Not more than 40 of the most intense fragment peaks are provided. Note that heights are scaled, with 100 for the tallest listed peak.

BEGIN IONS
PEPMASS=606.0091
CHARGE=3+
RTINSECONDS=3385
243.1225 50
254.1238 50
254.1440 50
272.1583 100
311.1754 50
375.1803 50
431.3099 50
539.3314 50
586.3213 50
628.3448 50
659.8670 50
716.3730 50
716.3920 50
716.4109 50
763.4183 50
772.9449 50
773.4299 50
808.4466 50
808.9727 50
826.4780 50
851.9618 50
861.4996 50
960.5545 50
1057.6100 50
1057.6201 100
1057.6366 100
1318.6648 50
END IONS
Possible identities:
* LSALIM[Oxidation]NPVVESDKKR | 0.99
Calculated mass: 1814.9924 Da; Precursor error: +7.2 ppm; Bond coverage: 9 of 15; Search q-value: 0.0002; Residues the ladder does not order: V9-D13, K14-R16
Explained peaks: b3 = 272.1583; y3 = 431.3099; y10^2 = 586.3213; y12^2 = 716.3920; y14^2 = 808.4466; y15^2 = 851.9618; y8 = 960.5545; y9 = 1057.6100; y11 = 1318.6648

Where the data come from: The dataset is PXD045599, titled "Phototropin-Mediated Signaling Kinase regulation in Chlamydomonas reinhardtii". The material is from Chlamydomonas reinhardtii. enzyme=trypsin. Analysis was carried out on TripleTOF 5600.